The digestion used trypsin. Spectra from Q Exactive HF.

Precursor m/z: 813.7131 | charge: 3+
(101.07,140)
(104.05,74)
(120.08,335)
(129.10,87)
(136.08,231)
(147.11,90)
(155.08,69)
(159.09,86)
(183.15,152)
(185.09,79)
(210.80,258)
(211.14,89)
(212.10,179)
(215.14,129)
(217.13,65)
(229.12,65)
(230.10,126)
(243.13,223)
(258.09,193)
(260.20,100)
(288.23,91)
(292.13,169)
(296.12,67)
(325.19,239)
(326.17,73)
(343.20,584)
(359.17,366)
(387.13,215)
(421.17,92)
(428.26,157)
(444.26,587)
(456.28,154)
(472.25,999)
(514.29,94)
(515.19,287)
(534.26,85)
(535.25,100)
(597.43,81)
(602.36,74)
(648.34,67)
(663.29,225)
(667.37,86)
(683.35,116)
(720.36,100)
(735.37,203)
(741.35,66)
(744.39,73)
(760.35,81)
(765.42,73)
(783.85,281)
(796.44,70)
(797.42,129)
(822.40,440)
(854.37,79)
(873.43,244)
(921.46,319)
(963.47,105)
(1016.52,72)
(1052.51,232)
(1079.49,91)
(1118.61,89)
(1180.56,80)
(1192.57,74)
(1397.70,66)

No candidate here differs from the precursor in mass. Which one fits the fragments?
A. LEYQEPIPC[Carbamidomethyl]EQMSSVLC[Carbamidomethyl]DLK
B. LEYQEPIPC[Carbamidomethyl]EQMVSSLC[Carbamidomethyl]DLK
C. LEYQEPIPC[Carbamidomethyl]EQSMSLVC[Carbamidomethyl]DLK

Option B, LEYQEPIPC[Carbamidomethyl]EQMVSSLC[Carbamidomethyl]DLK. Matched b and y ion counts: 13 for A, 15 for B and 11 for C.

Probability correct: 99%
What each peak is:
101.07	immonium Q
104.05	immonium M
129.10	y1-H2O
136.08	immonium Y
147.11	y1
215.14	a2
243.13	b2
260.20	y2
387.13	int PC[Carbamidomethyl]E
421.17	int EYQ
515.19	int PC[Carbamidomethyl]EQ
534.26	b4
535.25	y4
648.34	y5
663.29	b5
735.37	y6
760.35	b6
783.85	y13++
822.40	y7
873.43	b7
921.46	y8
1052.51	y9
1180.56	y10